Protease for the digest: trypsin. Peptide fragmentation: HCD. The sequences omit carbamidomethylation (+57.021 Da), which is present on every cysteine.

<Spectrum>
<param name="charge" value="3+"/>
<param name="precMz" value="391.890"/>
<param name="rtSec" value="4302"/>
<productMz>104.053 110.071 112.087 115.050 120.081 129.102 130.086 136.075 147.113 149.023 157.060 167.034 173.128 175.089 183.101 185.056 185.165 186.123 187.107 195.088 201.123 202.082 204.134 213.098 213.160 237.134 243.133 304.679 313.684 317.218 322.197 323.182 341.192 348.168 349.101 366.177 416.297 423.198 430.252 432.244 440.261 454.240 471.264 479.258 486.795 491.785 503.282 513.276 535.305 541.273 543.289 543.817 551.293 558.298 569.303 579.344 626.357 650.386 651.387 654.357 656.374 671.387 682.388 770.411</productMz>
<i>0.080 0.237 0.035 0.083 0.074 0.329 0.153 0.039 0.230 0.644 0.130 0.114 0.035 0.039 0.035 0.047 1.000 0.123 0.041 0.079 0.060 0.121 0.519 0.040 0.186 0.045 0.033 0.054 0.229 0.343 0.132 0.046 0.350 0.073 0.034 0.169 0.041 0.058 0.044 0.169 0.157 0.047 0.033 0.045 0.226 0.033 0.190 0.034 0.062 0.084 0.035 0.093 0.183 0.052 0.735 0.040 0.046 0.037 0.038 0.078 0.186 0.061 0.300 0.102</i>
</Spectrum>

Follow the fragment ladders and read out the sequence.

Since the precursor at m/z 391.890 has charge 3+, its neutral mass is 1172.648 Da.

y-ion series, C-terminus onward, starting at 19.018 (water plus a proton):
y1 147.113: +128.095 = K
y2 204.134: +57.021 = G
y3 317.218: +113.084 = L/I
y4 432.244: +115.026 = D
y5 503.282: +71.038 = A
Interval from the last y ion to the full peptide (MH+): 670.37 = an unresolved gap

Here is the b series, read from the N-terminus and starting from a proton (1.007):
b2 202.082: +201.075 = possibly N + S
b4 471.264: +269.182 = possibly L/I + R
b5 558.298: +87.034 = S
b6 671.387: +113.089 = L/I

Sequence with mass gaps: {201.075}{269.182}SLADLGK. Each L may be isoleucine.

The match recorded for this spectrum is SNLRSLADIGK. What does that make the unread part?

201.075 Da is SN, whose residues add up to 201.075.
269.182 Da is LR, whose residues add up to 269.185.
Peptide mass: 1172.651 Da (calculated).

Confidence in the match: very high
Peak annotations: 112.087 is immonium R-17, 129.102 is y1-18, 130.086 is y1-17, 147.113 is y1, 185.056 is b2-17, 186.123 is y2-18, 187.107 is y2-17, 202.082 is b2, 204.134 is y2, 317.218 is y3, 430.252 is y8^2, 432.244 is y4, 454.240 is b4-17, 471.264 is b4, 486.795 is y9^2, 503.282 is y5, 535.305 is y10-17^2, 541.273 is b5-17, 543.817 is y10^2, 558.298 is b5, 654.357 is b6-17, 671.387 is b6